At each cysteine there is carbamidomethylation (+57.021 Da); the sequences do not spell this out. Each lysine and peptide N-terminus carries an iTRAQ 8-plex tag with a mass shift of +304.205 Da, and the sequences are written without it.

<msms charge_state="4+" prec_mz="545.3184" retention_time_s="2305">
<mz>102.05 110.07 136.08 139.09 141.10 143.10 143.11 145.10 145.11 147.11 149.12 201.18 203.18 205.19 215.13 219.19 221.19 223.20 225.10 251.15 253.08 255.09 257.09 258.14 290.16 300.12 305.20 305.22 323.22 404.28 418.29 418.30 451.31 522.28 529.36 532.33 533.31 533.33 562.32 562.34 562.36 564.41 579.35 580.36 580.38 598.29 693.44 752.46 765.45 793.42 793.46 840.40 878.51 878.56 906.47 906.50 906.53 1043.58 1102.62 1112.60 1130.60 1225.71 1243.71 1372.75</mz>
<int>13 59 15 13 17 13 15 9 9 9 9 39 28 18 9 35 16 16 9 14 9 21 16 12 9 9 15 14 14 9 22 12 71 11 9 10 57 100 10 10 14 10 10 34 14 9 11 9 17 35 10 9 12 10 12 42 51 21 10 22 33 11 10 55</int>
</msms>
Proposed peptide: LDPYLHSLELLEK - firm, 99%
PTMs: only the fixed ones
Formula: C87[13C]14H164N22[15N]2O28
Precursor error: -5.2 ppm
Matched intensity: 46%
Bond coverage: 11 of 12
Protein: Anaphase-promoting complex subunit 2 (TMEM210, A0ABI8AL07)
Taxon: Felis catus
Neutral mass: 2177.244 Da
Order not fixed by the main ion series: P3-Y4
Interpreted peaks: 451.31 -> y1, 580.36 -> y2, 693.44 -> y3, 418.29 -> b1, 533.33 -> b2, 793.42 -> b4, 906.53 -> b5, 1043.58 -> b6, 1130.60 -> b7, 1243.71 -> b8, 1372.75 -> b9, 562.34 -> y2-H2O, 1112.60 -> b7-H2O, 251.15 -> internal-LH, 598.29 -> internal-PYLHS, 102.05 -> E immonium, 110.07 -> H immonium, 136.08 -> Y immonium

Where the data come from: Taxonomy: Felis catus. Recorded for this sample: time: 7 days post-infection. Enzyme: trypsin. These spectra were measured on TripleTOF 5600.